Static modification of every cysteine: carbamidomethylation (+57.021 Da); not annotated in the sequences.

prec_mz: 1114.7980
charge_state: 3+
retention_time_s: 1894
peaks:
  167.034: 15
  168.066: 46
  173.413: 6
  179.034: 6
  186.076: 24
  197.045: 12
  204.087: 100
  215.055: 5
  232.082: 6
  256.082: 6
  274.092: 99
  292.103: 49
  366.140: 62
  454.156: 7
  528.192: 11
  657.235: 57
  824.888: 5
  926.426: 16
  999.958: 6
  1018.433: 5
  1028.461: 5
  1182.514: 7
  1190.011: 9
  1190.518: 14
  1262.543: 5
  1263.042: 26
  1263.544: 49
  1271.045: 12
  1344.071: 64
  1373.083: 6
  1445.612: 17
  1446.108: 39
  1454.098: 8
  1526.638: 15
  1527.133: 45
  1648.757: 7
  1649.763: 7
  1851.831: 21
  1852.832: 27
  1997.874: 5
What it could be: not identified
Precursor neutral mass: 3341.372 Da

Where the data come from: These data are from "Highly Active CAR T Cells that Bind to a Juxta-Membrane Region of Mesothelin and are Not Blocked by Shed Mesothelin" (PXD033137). The specimen is from Homo sapiens. Experimental condition: extract: anti-MSLN affinity-purified shed MSLN, trypsin digest; fraction: pooled fractions. The protease here was trypsin. The instrument in this experiment was Orbitrap Fusion.